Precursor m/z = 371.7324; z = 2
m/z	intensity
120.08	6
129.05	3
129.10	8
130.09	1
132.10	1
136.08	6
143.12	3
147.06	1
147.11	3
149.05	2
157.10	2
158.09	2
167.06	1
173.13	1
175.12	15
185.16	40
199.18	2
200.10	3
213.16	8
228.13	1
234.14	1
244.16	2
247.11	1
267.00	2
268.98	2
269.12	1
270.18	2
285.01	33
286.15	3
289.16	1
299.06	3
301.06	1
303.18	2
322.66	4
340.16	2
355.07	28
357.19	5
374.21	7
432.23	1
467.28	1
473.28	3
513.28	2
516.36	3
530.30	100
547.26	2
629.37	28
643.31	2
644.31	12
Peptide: IVGVAQR (0.99)
Mods: none | Explained intensity: 63% | Backbone bonds with an ion: 6 of 6 | Source protein: Collagen alpha-3(VI) chain (COL6A3, P12111) | Protein positions: 419-425
Ion assignments:
120.08	6	unassigned
129.05	3	unassigned
129.10	8	internal-VG-CO
130.09	1	unassigned
132.10	1	unassigned
136.08	6	unassigned
143.12	3	unassigned
147.06	1	unassigned
147.11	3	unassigned
149.05	2	unassigned
157.10	2	internal-VG
158.09	2	y1-NH3+
167.06	1	unassigned
173.13	1	unassigned
175.12	15	y1+
185.16	40	a2+
199.18	2	unassigned
200.10	3	internal-AQ
213.16	8	b2+
228.13	1	internal-GVA
234.14	1	unassigned
244.16	2	unassigned
247.11	1	unassigned
267.00	2	unassigned
268.98	2	unassigned
269.12	1	unassigned
270.18	2	b3+
285.01	33	unassigned
286.15	3	y2-NH3+
289.16	1	unassigned
299.06	3	unassigned
301.06	1	unassigned
303.18	2	y2+
322.66	4	unassigned
340.16	2	unassigned
355.07	28	unassigned
357.19	5	y3-NH3+
374.21	7	y3+
432.23	1	unassigned
467.28	1	unassigned
473.28	3	y4+
513.28	2	y5-NH3+
516.36	3	unassigned
530.30	100	y5+
547.26	2	unassigned
629.37	28	y6+
643.31	2	unassigned
644.31	12	unassigned

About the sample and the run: The biological material was derived from Homo sapiens. Conditions of this sample: material: laser-microdissected glomeruli (FFPE kidney biopsy). Peptides were generated by digestion with trypsin.